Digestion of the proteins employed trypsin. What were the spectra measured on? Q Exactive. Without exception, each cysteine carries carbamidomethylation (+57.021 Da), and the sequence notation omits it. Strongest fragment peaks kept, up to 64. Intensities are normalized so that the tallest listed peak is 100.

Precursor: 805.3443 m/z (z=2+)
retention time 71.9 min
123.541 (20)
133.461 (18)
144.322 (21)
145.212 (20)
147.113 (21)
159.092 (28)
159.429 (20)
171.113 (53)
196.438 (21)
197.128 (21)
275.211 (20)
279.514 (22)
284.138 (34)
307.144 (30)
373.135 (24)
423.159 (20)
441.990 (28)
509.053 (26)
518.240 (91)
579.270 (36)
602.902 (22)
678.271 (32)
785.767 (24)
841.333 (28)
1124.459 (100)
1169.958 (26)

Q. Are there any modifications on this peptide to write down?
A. None to report.

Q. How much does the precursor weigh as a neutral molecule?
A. 1608.674 Da, which is the difference m/z − 1.00728 multiplied by 2.

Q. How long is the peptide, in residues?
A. 13 residues in total.

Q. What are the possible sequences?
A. LGAEDPWYCPNCK [99%]

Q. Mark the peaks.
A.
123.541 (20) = unknown
133.461 (18) = unknown
144.322 (21) = unknown
145.212 (20) = unknown
147.113 (21) = y1+
159.092 (28) = imm. W
159.429 (20) = unknown
171.113 (53) = b2+
196.438 (21) = unknown
197.128 (21) = unknown
275.211 (20) = unknown
279.514 (22) = unknown
284.138 (34) = internal PW
307.144 (30) = y2+
373.135 (24) = internal GAED
423.159 (20) = unknown
441.990 (28) = unknown
509.053 (26) = unknown
518.240 (91) = y4+
579.270 (36) = unknown
602.902 (22) = unknown
678.271 (32) = y5+
785.767 (24) = unknown
841.333 (28) = y6+
1124.459 (100) = y8+
1169.958 (26) = unknown

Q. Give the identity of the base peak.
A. You are looking at y8+ at m/z 1124.459, which corresponds to the last 8 residues (PWYCPNCK), charge 1+.

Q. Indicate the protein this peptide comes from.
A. Ubiquitin carboxyl-terminal hydrolase 15 (USP15, A0A671TSP2), residues 805 to 817.

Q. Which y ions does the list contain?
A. y1, y2, y4, y5, y6 and y8.